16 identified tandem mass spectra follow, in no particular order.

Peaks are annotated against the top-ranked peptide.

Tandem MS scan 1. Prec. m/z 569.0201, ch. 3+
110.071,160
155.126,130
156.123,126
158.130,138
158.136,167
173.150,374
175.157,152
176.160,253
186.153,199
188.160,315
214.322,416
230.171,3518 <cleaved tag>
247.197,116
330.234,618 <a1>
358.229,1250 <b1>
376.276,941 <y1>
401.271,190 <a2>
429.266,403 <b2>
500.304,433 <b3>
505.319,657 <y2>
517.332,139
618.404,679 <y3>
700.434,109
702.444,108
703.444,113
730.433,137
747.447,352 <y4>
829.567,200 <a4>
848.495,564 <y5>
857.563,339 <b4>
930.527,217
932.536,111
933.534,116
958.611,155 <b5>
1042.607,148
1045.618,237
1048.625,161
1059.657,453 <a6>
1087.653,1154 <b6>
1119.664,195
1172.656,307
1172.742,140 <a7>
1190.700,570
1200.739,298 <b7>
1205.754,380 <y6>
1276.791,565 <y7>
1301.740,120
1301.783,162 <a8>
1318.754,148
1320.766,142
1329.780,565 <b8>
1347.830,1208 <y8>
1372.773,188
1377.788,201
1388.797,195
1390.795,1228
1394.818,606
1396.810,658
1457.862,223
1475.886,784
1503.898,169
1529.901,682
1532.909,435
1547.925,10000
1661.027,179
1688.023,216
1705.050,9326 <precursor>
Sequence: (tmt)-QAAK(tmt)TEIEK(tmt) - 99%
Elemental formula: C67[13C]12H136N15[15N]3O22; Calculated mass: 1704.0390 Da; Stretches of unproven order: none

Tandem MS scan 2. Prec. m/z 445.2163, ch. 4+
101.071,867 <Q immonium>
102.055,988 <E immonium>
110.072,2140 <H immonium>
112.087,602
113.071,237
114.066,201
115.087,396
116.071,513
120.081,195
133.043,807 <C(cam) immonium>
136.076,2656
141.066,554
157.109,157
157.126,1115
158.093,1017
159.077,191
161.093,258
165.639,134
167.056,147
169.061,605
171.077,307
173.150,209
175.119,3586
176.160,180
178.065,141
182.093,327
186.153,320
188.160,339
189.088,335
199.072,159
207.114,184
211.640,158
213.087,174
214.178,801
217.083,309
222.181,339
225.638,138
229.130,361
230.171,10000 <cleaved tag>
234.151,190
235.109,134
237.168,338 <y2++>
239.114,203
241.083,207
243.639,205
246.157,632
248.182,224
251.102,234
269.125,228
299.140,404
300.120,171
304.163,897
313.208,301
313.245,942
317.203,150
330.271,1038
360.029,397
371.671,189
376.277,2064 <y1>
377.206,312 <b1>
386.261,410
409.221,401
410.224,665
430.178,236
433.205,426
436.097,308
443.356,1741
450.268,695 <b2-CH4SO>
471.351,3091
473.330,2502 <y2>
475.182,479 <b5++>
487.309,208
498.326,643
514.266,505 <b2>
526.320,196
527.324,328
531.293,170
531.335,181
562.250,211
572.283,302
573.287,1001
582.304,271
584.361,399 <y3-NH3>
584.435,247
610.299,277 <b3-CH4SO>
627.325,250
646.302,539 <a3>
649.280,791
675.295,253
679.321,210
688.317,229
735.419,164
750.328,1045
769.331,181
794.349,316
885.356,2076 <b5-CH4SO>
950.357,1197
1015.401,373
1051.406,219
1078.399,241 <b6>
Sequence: (tmt)-M(ox)HC(cam)C(cam)DEVQPK(tmt) - 90%
Elemental formula: C67[13C]8H122N18[15N]2O23S3; Calculated mass: 1776.8363 Da; Stretches of unproven order: C3-D5, V7-Q8

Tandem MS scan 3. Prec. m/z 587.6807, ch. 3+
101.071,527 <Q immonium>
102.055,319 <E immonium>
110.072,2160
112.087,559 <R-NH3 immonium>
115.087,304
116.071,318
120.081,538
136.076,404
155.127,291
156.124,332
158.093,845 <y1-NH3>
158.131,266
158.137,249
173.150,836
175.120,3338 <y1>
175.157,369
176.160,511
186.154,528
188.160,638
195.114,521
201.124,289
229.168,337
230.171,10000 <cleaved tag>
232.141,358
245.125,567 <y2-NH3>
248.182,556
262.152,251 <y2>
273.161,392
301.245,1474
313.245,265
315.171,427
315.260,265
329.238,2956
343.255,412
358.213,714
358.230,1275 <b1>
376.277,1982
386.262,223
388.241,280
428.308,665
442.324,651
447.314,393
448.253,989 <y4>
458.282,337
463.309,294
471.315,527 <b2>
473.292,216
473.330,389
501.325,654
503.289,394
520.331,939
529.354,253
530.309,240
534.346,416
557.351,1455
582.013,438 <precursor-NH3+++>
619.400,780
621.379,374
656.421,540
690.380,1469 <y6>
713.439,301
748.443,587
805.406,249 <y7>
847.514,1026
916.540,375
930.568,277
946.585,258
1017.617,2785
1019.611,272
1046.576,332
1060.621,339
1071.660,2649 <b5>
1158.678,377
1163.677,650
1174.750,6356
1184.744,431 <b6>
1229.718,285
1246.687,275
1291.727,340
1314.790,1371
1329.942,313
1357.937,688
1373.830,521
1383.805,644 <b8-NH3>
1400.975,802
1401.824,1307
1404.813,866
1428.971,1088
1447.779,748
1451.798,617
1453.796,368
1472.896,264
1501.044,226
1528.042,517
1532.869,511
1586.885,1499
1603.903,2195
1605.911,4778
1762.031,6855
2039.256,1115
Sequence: (tmt)-QLQK(tmt)DLESVSR - 99%
Elemental formula: C70[13C]8H135N19[15N]2O24; Calculated mass: 1760.0198 Da; Stretches of unproven order: Q3-K4, S8-V9

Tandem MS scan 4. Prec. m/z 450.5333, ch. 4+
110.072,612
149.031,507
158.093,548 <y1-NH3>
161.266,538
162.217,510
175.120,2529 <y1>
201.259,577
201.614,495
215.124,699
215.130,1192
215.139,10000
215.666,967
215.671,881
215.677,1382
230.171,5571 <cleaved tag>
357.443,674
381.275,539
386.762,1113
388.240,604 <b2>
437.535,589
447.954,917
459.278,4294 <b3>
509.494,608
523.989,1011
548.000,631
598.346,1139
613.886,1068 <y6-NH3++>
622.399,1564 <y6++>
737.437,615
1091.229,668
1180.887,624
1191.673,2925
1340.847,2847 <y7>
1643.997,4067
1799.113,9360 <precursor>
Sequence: (tmt)-SAAPPQEK(tmt)K(tmt)R - 90%
Elemental formula: C71[13C]12H142N19[15N]3O21; Calculated mass: 1798.1034 Da; Stretches of unproven order: S1-A2, P5-K9

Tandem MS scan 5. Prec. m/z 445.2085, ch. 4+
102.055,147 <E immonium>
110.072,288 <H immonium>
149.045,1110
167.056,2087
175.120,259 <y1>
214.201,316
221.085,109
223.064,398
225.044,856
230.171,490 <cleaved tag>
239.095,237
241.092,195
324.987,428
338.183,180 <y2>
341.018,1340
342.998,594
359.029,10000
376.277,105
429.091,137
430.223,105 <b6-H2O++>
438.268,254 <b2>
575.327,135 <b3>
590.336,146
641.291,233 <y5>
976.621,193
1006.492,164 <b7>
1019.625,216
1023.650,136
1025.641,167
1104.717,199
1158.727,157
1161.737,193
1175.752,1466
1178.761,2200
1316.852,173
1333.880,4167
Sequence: (tmt)-AHHSSQEMSSEYR - 90%
Elemental formula: C70[13C]4H113N22[15N]O26S; Calculated mass: 1776.8052 Da; Stretches of unproven order: A1-H2, S4-E7, S9-E11

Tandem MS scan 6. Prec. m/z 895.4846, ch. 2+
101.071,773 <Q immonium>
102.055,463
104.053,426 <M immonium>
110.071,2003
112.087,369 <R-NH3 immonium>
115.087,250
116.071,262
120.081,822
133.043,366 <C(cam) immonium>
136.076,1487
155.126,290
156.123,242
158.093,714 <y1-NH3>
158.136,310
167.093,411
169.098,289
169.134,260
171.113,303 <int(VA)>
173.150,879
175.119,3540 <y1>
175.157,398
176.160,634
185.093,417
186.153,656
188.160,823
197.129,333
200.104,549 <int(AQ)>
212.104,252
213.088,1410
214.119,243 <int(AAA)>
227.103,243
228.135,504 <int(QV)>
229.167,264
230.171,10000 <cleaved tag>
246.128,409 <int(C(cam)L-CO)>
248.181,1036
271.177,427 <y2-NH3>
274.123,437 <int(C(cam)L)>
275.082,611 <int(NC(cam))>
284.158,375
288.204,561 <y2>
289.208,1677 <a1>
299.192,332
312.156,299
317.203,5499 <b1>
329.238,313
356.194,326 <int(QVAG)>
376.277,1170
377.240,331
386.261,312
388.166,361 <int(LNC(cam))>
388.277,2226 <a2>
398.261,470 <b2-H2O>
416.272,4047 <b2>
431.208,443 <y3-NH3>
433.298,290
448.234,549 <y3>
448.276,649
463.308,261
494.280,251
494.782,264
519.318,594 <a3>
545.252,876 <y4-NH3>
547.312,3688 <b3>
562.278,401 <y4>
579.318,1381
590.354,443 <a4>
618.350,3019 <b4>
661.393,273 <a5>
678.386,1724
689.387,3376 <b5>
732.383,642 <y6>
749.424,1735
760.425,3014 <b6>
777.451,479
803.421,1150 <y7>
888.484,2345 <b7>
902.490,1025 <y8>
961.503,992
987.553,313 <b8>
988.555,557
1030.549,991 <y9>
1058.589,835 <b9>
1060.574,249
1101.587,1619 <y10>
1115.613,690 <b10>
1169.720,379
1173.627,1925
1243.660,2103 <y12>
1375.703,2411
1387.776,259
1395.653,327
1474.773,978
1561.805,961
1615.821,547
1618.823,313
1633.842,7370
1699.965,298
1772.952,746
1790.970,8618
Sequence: (tmt)-SVMAAAQVAGLNC(cam)LR - 99%
Elemental formula: C72[13C]4H133N22[15N]O22S2; Calculated mass: 1788.9541 Da; Stretches of unproven order: none

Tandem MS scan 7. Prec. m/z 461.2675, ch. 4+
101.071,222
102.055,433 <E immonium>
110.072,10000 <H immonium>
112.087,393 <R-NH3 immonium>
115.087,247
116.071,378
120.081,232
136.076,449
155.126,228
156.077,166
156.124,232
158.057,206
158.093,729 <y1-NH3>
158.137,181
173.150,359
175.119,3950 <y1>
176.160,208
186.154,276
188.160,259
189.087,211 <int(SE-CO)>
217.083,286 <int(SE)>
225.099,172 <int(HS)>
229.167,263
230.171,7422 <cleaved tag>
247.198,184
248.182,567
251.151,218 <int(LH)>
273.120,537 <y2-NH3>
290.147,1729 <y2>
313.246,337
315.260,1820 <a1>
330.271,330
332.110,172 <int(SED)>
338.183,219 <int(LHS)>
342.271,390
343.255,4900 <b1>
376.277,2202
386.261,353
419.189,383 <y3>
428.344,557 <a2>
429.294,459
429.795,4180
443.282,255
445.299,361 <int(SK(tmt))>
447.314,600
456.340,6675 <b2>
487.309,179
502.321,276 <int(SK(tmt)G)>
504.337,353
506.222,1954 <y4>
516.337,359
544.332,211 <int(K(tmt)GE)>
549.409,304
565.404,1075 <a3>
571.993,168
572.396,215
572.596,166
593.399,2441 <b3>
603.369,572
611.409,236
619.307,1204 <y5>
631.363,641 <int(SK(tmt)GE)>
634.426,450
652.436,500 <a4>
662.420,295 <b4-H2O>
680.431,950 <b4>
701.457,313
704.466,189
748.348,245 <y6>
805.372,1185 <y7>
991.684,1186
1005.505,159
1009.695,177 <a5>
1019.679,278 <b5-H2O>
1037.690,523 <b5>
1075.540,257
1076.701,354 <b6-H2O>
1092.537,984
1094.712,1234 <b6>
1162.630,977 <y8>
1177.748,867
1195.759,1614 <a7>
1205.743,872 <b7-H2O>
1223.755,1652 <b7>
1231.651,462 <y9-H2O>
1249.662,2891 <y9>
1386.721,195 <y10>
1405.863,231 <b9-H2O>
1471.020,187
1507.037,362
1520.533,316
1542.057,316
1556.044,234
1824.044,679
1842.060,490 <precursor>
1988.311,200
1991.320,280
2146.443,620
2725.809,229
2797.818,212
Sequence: (tmt)-ILHSK(tmt)GELSEDR - 99%
Elemental formula: C74[13C]8H138N20[15N]2O25; Calculated mass: 1841.0413 Da; Stretches of unproven order: none

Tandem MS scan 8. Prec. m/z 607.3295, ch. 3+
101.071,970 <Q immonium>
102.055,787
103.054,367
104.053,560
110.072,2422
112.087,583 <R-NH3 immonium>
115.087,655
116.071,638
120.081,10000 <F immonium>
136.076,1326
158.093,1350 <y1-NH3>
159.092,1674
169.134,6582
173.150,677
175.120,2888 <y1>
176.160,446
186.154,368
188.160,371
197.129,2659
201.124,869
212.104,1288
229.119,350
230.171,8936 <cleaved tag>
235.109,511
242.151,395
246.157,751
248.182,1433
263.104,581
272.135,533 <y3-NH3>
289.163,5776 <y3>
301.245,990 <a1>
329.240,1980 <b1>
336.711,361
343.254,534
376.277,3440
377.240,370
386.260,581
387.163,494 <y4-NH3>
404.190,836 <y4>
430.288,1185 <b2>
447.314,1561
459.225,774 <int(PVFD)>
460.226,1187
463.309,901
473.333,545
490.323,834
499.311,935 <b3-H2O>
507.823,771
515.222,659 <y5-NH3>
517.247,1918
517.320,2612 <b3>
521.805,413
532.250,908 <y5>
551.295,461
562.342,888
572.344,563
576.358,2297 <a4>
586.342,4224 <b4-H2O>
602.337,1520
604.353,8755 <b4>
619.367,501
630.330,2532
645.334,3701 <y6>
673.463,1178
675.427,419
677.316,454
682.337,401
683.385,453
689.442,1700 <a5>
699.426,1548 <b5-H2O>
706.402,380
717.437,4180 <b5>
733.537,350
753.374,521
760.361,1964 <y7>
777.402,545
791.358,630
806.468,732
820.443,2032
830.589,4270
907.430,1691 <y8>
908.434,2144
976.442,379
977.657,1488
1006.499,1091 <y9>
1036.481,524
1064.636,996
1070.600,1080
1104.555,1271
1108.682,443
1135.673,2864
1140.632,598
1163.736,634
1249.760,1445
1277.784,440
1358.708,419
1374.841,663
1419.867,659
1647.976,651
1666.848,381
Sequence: (tmt)-VTSSIPVFDLQDGGR - 99%
Elemental formula: C77[13C]4H131N20[15N]O26; Calculated mass: 1818.9679 Da; Stretches of unproven order: none

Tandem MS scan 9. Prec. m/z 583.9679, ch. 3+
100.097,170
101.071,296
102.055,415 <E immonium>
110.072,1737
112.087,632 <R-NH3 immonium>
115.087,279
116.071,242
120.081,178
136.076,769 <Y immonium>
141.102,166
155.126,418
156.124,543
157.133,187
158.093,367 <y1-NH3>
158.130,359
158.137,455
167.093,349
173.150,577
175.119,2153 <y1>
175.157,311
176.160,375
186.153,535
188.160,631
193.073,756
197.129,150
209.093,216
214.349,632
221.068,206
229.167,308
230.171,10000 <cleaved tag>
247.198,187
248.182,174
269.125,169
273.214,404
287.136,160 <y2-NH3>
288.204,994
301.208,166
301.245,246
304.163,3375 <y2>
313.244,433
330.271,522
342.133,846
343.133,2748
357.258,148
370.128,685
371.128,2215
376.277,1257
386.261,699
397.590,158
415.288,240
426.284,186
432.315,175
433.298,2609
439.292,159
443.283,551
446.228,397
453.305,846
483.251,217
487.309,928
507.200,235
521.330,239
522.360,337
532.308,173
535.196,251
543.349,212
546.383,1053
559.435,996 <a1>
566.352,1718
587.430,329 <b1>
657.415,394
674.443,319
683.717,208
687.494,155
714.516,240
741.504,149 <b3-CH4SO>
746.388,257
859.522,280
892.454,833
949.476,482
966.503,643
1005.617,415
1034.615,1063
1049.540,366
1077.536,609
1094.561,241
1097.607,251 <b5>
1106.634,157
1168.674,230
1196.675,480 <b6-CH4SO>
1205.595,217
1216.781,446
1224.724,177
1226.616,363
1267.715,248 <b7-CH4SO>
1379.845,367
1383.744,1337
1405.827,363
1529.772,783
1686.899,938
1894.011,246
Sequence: (tmt)-K(tmt)M(ox)AYEYADER - 90%
Elemental formula: C71[13C]8H122N16[15N]2O24S; Calculated mass: 1748.8809 Da; Stretches of unproven order: M2-E5, Y6-D8

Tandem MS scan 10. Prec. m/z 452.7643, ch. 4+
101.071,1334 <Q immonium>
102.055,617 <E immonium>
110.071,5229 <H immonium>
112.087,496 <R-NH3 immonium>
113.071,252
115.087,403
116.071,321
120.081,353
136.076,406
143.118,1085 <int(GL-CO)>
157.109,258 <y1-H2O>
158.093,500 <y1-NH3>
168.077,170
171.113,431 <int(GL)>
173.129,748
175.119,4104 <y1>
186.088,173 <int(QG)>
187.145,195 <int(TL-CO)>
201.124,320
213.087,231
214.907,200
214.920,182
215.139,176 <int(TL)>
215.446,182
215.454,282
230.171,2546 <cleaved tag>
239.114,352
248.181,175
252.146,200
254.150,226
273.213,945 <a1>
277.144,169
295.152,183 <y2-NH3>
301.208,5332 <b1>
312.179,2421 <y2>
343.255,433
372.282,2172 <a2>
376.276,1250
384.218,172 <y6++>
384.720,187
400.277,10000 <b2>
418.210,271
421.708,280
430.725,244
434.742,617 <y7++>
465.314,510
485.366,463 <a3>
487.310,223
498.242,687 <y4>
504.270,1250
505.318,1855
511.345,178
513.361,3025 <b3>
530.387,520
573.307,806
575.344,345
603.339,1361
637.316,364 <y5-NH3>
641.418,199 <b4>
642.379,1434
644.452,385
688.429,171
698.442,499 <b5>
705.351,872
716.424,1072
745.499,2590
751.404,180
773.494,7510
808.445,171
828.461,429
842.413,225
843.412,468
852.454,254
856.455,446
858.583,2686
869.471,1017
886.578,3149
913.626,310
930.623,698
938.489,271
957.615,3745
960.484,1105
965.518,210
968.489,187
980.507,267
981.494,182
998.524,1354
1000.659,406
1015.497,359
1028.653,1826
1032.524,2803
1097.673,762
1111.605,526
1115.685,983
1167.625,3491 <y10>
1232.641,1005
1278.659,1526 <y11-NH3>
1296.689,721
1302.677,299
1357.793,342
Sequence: (tmt)-AVIQGLETLRGEHR - 99%
Elemental formula: C75[13C]4H135N24[15N]O23; Calculated mass: 1807.0267 Da; Stretches of unproven order: L6-E7, L9-R10, G11-E12

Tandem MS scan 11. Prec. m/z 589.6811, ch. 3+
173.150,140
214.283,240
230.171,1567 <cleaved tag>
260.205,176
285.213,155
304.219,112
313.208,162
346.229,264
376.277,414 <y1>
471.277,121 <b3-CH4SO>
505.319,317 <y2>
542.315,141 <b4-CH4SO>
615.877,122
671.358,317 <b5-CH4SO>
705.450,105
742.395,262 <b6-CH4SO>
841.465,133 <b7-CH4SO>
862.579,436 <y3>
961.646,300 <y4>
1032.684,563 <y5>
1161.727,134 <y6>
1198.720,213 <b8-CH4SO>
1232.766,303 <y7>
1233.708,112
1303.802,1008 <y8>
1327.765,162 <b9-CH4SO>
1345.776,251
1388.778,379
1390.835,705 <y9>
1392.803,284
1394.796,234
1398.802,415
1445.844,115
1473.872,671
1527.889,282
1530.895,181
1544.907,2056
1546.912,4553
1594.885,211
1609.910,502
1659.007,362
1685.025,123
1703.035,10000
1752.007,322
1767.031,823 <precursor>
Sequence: (tmt)-M(ox)SAAEAVK(tmt)EK(tmt) - 90%
Elemental formula: C68[13C]12H138N15[15N]3O23S; Calculated mass: 1766.0217 Da; Stretches of unproven order: none

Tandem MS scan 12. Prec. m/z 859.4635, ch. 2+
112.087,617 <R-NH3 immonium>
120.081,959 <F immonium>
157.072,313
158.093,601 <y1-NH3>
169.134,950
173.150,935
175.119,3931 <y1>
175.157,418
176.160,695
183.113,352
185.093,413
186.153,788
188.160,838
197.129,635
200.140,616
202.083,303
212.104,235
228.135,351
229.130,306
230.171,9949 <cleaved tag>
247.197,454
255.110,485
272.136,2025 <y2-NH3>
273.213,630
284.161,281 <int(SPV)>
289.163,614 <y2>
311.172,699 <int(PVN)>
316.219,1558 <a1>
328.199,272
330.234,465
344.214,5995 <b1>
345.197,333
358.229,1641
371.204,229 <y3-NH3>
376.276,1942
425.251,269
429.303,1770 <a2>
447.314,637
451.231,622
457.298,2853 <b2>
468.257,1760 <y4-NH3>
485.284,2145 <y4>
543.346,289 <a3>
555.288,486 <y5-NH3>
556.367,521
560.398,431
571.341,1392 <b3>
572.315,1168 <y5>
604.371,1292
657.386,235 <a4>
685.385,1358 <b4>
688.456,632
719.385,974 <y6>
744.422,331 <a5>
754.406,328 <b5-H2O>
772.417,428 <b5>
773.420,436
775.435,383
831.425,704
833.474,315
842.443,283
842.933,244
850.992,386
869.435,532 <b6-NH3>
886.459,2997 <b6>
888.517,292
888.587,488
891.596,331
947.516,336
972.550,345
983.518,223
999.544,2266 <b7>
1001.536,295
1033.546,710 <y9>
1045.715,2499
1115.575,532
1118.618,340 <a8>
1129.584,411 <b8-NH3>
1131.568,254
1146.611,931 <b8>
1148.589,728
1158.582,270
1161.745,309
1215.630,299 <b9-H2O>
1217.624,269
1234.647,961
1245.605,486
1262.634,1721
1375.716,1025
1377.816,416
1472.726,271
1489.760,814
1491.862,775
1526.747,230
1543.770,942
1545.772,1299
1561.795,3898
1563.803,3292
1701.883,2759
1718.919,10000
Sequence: (tmt)-NLNNSNLFSPVNR - 99%
Elemental formula: C71[13C]4H121N22[15N]O23; Calculated mass: 1716.9110 Da; Stretches of unproven order: P10-V11

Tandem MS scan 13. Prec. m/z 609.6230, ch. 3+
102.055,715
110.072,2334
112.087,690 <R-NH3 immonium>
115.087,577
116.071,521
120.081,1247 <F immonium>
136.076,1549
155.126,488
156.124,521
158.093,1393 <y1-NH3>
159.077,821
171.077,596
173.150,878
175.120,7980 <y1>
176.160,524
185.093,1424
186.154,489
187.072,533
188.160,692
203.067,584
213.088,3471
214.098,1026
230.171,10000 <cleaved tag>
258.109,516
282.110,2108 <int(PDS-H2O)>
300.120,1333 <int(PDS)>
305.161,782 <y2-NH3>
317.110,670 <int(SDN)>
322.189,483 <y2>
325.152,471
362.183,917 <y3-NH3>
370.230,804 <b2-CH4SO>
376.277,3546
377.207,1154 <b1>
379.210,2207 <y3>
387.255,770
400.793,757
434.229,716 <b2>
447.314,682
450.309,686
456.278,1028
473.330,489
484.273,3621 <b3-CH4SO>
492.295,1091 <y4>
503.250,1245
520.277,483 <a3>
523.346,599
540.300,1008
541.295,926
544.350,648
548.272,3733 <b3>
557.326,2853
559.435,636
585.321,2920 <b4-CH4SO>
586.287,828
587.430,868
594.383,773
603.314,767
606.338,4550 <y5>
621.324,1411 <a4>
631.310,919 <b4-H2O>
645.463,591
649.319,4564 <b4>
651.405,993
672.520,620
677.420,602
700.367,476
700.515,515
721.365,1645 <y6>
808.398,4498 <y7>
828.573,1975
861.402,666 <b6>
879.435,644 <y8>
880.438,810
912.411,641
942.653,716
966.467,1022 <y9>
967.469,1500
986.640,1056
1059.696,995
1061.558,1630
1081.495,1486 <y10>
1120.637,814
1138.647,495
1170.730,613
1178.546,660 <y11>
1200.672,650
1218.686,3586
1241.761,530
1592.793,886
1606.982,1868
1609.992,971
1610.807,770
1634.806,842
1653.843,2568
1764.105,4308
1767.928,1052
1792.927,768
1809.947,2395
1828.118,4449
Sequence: (tmt)-M(ox)GNTPDSASDNLGFR - 99%
Elemental formula: C72[13C]4H120N21[15N]O28S; Calculated mass: 1825.8468 Da; Stretches of unproven order: none

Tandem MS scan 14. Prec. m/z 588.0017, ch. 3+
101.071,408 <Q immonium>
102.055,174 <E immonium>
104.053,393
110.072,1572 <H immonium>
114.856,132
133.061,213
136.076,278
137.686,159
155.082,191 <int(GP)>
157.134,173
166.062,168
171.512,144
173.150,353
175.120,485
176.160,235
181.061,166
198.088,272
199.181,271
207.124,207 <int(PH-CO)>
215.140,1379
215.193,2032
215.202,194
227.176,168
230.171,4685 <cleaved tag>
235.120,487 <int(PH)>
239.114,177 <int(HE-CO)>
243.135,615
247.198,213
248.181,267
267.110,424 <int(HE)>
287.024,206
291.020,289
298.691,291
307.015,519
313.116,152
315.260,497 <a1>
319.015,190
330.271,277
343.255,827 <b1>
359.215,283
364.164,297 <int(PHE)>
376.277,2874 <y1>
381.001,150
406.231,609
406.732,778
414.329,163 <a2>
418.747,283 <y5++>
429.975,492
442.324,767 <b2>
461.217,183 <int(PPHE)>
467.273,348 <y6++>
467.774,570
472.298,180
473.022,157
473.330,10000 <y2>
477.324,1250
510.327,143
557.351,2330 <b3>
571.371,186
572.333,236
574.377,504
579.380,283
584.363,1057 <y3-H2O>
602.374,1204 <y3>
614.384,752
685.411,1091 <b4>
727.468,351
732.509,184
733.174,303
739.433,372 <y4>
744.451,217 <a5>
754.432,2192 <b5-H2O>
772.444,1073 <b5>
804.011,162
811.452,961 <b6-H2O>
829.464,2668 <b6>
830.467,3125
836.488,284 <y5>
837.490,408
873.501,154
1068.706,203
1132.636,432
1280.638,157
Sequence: (tmt)-LVDQSGPPHEPK(tmt) - 99%
Elemental formula: C73[13C]8H130N18[15N]2O23; Calculated mass: 1760.9827 Da; Stretches of unproven order: none

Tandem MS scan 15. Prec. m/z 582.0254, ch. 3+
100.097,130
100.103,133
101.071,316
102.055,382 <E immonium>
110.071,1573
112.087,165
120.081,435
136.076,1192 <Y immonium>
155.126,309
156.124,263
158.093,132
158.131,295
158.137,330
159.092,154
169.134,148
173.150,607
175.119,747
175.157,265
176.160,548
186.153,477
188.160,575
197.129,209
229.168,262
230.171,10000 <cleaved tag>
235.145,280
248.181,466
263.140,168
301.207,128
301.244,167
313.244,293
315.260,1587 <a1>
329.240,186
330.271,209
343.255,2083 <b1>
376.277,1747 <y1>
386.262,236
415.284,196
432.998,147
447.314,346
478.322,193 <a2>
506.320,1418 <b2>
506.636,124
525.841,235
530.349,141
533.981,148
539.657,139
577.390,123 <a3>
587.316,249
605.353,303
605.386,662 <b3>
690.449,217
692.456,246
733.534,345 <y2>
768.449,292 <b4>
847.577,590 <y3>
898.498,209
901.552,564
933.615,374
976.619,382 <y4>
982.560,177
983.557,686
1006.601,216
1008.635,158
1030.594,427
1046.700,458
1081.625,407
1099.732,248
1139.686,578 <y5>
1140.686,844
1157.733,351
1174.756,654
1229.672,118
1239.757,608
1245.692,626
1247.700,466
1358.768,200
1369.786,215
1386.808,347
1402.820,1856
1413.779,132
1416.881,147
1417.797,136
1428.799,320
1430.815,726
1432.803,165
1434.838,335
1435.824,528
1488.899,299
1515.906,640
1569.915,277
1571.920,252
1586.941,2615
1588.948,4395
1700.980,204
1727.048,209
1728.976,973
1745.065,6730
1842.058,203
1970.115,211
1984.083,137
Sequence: (tmt)-IYVYENK(tmt)K(tmt) - 99%
Elemental formula: C74[13C]12H137N14[15N]3O20; Calculated mass: 1743.0539 Da; Stretches of unproven order: none

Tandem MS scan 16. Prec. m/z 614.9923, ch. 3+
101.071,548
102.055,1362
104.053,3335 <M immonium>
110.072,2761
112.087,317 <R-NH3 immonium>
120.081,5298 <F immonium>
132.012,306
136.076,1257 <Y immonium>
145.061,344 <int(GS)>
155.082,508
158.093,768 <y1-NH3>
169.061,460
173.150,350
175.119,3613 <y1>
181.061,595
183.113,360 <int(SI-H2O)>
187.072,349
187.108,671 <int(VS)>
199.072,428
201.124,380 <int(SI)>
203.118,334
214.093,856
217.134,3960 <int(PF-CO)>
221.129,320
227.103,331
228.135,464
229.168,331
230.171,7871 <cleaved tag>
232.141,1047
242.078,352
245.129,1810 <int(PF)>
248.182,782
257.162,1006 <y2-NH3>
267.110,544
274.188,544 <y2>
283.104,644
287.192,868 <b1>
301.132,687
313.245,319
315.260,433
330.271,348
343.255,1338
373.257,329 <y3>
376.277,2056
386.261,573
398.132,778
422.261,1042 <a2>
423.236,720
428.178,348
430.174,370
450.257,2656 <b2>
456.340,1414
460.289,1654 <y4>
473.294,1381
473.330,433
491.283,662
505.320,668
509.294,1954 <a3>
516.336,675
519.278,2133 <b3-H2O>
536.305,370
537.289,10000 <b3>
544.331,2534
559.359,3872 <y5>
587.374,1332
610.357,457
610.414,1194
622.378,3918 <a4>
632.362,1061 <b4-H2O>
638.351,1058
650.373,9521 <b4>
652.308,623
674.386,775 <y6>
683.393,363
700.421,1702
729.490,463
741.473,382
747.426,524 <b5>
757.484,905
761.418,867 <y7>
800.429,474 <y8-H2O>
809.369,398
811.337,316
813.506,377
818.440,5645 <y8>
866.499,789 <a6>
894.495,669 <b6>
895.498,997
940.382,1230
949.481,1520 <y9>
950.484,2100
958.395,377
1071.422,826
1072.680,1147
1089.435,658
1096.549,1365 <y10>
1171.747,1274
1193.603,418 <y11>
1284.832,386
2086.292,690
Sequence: (tmt)-GYSIPFMGSDVSVVR - 99%
Elemental formula: C80[13C]4H132N19[15N]O24S; Calculated mass: 1841.9549 Da; Stretches of unproven order: none

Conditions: Taxon: Homo sapiens. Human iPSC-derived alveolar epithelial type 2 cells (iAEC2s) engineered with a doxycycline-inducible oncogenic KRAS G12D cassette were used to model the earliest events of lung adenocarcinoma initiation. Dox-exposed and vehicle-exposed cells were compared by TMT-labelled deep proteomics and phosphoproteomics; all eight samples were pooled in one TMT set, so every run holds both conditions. Protease: trypsin. Acquisition instrument: Q Exactive HF-X. Fragments with a clear isotope pattern were recalculated as singly charged ions.